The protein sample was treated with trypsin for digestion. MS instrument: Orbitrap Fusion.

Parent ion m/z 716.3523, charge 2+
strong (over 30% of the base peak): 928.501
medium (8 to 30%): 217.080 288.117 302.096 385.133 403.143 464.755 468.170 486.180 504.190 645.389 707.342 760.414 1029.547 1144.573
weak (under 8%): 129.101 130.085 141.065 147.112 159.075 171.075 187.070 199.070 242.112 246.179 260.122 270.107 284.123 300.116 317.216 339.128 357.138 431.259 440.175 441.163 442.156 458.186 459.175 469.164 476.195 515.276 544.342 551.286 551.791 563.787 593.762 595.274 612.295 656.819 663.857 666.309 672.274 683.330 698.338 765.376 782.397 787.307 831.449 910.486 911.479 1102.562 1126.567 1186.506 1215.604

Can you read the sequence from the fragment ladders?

The precursor m/z of 716.3523 at charge 2+ translates to a neutral mass of 1430.690 Da.

Beginning at water plus a proton (19.018), read the y ions from the C-terminus:
y1 147.112: +128.094 = K
y2 246.179: +99.067 = V
y3 317.216: +71.037 = A
y4 431.259: +114.043 = N
y5 544.342: +113.083 = L/I
y6 645.389: +101.047 = T
y7 760.414: +115.025 = D
y8 831.449: +71.035 = A
y9 928.501: +97.052 = P
y10 1029.547: +101.046 = T
y11 1144.573: +115.026 = D
y12 1215.604: +71.031 = A
MH+ minus the last y ion: 216.09 = a gap consistent with C + L/I, or D + T, or E + S

b series, N-terminal end first, starting from the mass of a proton (1.007):
b2 217.080: +216.073 = a gap consistent with D + T, or E + S
b3 288.117: +71.037 = A
b4 403.143: +115.026 = D
b5 504.190: +101.047 = T
b7 672.274: +168.084 = a gap consistent with A + P
b8 787.307: +115.033 = D
b 1186.506: +399.199 = residues left unassigned
MH+ minus water minus the last b ion: 227.18 = a gap consistent with K + V

Reading, N- to C-terminus: {216.073}ADTPADTLNAVK (unresolved stretches are given as masses). Leu and Ile weigh the same, so both are written L.

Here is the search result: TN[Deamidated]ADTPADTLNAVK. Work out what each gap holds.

216.073: TN[Deamidated], 216.075 by calculation
Calculated mass 1430.689 Da; observed 1430.690 Da.

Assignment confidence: 98%
Labelled peaks: 928.501 [y9], 1144.573 [y11], 403.143 [b4], 486.180 [b5-H2O], 1029.547 [y10], 217.080 [b2], 288.117 [b3], 707.342 [prec-H2O²⁺], 504.190 [b5], 385.133 [b4-H2O], 760.414 [y7], 302.096 [int(N[Deamidated]AD)], 645.389 [y6], 464.755 [y9²⁺], 831.449 [y8], 147.112 [y1], 260.122 [a3], 431.259 [y4], 199.070 [b2-H2O], 129.101 [y1-H2O], 270.107 [b3-H2O], 187.070 [int(N[Deamidated]A)], 911.479 [y9-NH3], 476.195 [a5], 246.179 [y2], 130.085 [y1-NH3], 159.075 [int(N[Deamidated]A-CO)], 317.216 [y3], 563.787 [y11-H2O²⁺], 1215.604 [y12], 1126.567 [y11-H2O], 612.295 [int(PADTLN)], 544.342 [y5], 284.123 [int(PAD)], 787.307 [b8], 1186.506 [b12], 656.819 [y13-H2O²⁺], 515.276 [y10²⁺], 910.486 [y9-H2O], 672.274 [b7]